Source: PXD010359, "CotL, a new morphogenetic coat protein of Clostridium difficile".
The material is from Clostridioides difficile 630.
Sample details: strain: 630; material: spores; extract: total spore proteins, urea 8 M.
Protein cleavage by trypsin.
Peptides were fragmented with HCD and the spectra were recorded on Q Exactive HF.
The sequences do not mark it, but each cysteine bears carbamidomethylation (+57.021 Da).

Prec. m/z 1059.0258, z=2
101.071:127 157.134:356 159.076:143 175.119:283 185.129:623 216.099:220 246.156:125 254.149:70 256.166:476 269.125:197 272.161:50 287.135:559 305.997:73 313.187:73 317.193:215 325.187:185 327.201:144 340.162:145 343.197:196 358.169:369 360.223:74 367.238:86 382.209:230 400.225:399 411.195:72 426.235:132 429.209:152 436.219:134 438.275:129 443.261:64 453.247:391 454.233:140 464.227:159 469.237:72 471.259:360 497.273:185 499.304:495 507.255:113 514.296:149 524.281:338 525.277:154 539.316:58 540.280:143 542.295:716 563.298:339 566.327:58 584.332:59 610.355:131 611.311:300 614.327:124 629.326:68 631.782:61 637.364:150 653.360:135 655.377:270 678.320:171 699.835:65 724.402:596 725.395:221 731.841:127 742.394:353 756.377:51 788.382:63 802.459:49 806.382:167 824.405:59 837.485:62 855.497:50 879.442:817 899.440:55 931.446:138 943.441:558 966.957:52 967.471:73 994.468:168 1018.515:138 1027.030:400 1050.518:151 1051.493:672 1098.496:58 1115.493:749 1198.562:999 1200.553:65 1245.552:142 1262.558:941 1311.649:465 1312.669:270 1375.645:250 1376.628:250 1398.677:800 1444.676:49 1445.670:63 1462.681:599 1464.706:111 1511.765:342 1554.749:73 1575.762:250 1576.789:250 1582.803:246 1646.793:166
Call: ALASQALSIFGDHQDVM(+15.99)AAR (0.99)
Modifications: oxidation on M17
Error: -0.0 ppm
Share of listed intensity explained: 73%
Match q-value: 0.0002
Species: Clostridioides difficile
Residues the ladder does not order: A1-L2, G11-D12
Fragment assignments:
- 101.07: immonium Q
- 157.13: a2
- 159.08: internal AS
- 175.12: y1
- 185.13: b2
- 216.10: internal SQ
- 246.16: y2
- 254.15: internal LAS-H2O
- 256.17: b3
- 269.13: internal ASQ-H2O
- 272.16: internal LAS
- 287.14: internal ASQ
- 313.19: internal QAL
- 317.19: y3
- 325.19: b4-H2O
- 343.20: b4
- 443.26: a5
- 453.25: b5-H2O
- 454.23: b5-NH3
- 464.23: y4
- 471.26: b5
- 514.30: a6
- 524.28: b6-H2O
- 542.30: b6
- 563.30: y5
- 614.33: y6-CH4SO
- 631.78: y11^2+
- 637.36: b7-H2O
- 655.38: b7
- 678.32: y6
- 724.40: b8-H2O
- 731.84: y13^2+
- 788.38: y14^2+
- 806.38: y7
- 837.49: b9-H2O
- 855.50: b9
- 879.44: y8-CH4SO
- 931.45: y17^2+
- 943.44: y8
- 966.96: y18^2+
- 994.47: y9-CH4SO
- 1027.03: parent-CH4SO^2+
- 1050.52: parent-NH3^2+
- 1051.49: y10-CH4SO
- 1115.49: y10
- 1198.56: y11-CH4SO
- 1262.56: y11
- 1311.65: y12-CH4SO
- 1375.65: y12
- 1398.68: y13-CH4SO
- 1444.68: y13-H2O
- 1445.67: y13-H2O 13C
- 1462.68: y13
- 1511.77: y14-CH4SO
- 1554.75: b15
- 1575.76: y14
- 1582.80: y15-CH4SO
- 1646.79: y15